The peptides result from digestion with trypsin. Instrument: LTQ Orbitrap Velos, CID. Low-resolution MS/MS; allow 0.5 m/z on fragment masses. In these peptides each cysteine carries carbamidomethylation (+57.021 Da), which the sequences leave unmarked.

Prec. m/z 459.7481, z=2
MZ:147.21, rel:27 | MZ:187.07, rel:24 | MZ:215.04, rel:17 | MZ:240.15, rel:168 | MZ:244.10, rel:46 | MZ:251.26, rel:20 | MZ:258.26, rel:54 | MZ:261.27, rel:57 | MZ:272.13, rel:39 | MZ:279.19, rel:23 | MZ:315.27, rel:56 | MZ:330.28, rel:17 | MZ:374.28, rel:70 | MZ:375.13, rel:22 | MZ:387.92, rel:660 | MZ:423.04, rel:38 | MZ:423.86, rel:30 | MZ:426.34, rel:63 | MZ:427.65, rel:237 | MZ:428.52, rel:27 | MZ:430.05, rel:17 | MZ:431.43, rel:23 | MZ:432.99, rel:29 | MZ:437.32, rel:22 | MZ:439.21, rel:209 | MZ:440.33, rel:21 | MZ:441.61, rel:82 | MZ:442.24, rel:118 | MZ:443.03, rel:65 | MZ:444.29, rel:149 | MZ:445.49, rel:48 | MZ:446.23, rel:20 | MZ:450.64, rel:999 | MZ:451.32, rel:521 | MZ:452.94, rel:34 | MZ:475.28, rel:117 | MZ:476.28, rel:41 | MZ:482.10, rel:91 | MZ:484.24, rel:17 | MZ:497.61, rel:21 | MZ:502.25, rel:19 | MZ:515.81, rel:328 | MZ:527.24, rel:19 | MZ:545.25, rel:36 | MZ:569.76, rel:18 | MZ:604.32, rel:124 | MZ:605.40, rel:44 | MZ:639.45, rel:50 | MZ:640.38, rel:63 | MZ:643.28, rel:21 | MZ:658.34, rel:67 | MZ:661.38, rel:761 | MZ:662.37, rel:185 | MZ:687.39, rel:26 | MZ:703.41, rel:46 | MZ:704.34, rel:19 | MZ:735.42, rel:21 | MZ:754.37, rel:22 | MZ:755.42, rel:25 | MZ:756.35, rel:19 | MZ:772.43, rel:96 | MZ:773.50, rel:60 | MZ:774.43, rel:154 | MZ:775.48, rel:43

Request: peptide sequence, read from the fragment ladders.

The precursor is at m/z 459.7481, its charge is 2+, and its neutral mass is 917.482 Da.

The y ladder begins at 19.018 (water plus a proton) and is read from the C-terminus:
y1 147.21: +128.19 = K/Q
y2 261.27: +114.06 = N
y3 374.28: +113.01 = L/I
y4 475.28: +101.00 = T
y5 604.32: +129.04 = E
y6 661.38: +57.06 = G
y7 774.43: +113.05 = L/I
From the final y ion to the full peptide (MH+): 144.06 = a gap that fits G + S (order open)

b ions read from the N-terminal end; the starting point is a proton (1.007):
b? 258.26: +257.25 = a gap that fits A + W, or C(+57.02) + P, or E + K/Q, or R + T (order open)
b? 315.27: +57.01 = G
b? 444.29: +129.02 = E
b? 545.25: +100.96 = T
b? 658.34: +113.09 = L/I
b? 772.43: +114.09 = N
Subtracting water and the last b ion from MH+: 128.05 = K/Q

Combined: <gap 144.06>LGETLN(K/Q). These steps give only the mass of each gap. Mass does not tell L from I, so L stands for either.

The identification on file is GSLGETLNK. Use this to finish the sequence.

GS accounts for the 144.06 gap (calc. 144.053).
Total: 917.482 Da calculated, 917.482 Da from the precursor.

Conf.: 0.99
Peaks accounted for: 147.21 (y1); 261.27 (y2); 374.28 (y3); 475.28 (y4); 604.32 (y5); 661.38 (y6); 774.43 (y7); 387.92 (y7^2); 258.26 (b3); 315.27 (b4); 444.29 (b5); 545.25 (b6); 658.34 (b7); 772.43 (b8); 643.28 (y6-H2O); 240.15 (b3-H2O); 527.24 (b6-H2O); 640.38 (b7-H2O); 754.37 (b8-H2O); 755.42 (b8-NH3); 450.64 (parent-H2O^2); 375.13 (y3 M+1); 476.28 (y4 M+1); 605.40 (y5 M+1); 662.37 (y6 M+1); 773.50 (b8 M+1); 775.48 (y7 M+1)